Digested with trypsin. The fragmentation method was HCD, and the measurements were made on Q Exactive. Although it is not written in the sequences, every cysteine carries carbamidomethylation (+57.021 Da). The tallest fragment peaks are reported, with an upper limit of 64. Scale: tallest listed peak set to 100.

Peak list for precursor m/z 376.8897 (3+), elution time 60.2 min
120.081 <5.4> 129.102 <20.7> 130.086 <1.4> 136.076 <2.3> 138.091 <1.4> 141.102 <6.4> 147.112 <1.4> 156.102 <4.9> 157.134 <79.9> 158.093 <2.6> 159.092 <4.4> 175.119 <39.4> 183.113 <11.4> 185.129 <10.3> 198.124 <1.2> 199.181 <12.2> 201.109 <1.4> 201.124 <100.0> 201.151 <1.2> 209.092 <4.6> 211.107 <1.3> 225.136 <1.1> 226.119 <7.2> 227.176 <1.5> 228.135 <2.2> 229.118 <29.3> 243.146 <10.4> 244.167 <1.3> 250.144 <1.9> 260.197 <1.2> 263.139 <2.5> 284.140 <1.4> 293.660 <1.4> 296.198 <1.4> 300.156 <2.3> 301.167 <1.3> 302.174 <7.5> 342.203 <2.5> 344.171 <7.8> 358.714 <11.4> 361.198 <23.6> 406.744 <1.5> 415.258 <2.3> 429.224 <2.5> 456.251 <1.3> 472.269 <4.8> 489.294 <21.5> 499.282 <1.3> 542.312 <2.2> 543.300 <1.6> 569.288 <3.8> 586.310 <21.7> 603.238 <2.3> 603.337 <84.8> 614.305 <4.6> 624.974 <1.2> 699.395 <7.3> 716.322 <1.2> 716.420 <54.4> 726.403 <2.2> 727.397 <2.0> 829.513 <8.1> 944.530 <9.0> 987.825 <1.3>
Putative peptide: ALDLINKWR
How sure: high, 99%
PTMs: none | Formula: C52H85N15O13 | Backbone bonds with an ion: 7 of 8 | Precursor neutral mass: 1127.647 Da | Order taken from the database: A1-L2
Marked peaks: a2 (157.134), y1-NH3 (158.093), immonium W (159.092), y1 (175.119), b2 (185.129), int LI-CO (199.181), int LD-CO (201.124), int LI (227.176), int IN (228.135), int LD (229.118), int NK (243.146), y4-NH3^2 (293.660), b3 (300.156), y4^2 (302.174), int LDL (342.203), y2-NH3 (344.171), y5^2 (358.714), y2 (361.198), y6-NH3^2 (406.744), y6^2 (415.258), int NKW (429.224), y3-NH3 (472.269), y3 (489.294), int INKW (542.312), y4-NH3 (586.310), y4 (603.337), y5-NH3 (699.395), y5 (716.420), y6 (829.513), y7 (944.530)